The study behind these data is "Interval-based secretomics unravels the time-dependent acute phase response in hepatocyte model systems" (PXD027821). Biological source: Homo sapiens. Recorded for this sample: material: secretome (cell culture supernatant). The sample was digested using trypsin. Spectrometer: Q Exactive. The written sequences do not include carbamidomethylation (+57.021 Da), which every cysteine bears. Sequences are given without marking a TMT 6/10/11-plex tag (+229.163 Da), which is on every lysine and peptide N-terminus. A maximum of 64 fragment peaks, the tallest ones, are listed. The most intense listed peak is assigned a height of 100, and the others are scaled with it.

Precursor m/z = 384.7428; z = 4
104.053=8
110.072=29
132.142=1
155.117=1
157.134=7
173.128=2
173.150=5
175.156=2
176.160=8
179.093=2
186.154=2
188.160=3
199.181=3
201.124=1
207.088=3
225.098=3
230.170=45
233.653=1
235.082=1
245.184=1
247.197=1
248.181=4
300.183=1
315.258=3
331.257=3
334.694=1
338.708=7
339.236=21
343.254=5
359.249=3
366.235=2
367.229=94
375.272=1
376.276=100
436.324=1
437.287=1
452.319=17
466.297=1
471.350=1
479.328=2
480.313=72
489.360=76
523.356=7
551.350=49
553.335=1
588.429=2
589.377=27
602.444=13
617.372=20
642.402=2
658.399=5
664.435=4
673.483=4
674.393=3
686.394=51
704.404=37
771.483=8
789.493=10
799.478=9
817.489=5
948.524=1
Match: HLHSIMVLK
Probability correct: 99%
PTMs: only the fixed ones | Monoisotopic mass: 1534.9423 Da | Mass error: -0.2 ppm | Matched intensity: 79% | Bond coverage: 8 of 8 | Taxon: Homo sapiens | Residues whose order the peaks leave open: none
Peak assignments:
104.053=8 (immonium M)
110.072=29 (immonium H)
132.142=1 (?)
155.117=1 (?)
157.134=7 (?)
173.128=2 (int. SI-CO)
173.150=5 (?)
175.156=2 (?)
176.160=8 (?)
179.093=2 (?)
186.154=2 (?)
188.160=3 (?)
199.181=3 (?)
201.124=1 (int. SI)
207.088=3 (int. HS-H2O)
225.098=3 (int. HS)
230.170=45 (intact tag)
233.653=1 (?)
235.082=1 (?)
245.184=1 (y2^2)
247.197=1 (?)
248.181=4 (?)
300.183=1 (b3-H2O^2)
315.258=3 (?)
331.257=3 (?)
334.694=1 (?)
338.708=7 (?)
339.236=21 (a1)
343.254=5 (?)
359.249=3 (y1-NH3)
366.235=2 (?)
367.229=94 (b1)
375.272=1 (?)
376.276=100 (y1)
436.324=1 (?)
437.287=1 (?)
452.319=17 (a2)
466.297=1 (?)
471.350=1 (y2-H2O)
479.328=2 (?)
480.313=72 (b2)
489.360=76 (y2)
523.356=7 (?)
551.350=49 (?)
553.335=1 (?)
588.429=2 (y3)
589.377=27 (a3)
602.444=13 (?)
617.372=20 (b3)
642.402=2 (?)
658.399=5 (?)
664.435=4 (?)
673.483=4 (?)
674.393=3 (?)
686.394=51 (b4-H2O)
704.404=37 (b4)
771.483=8 (?)
789.493=10 (a5)
799.478=9 (b5-H2O)
817.489=5 (b5)
948.524=1 (b6)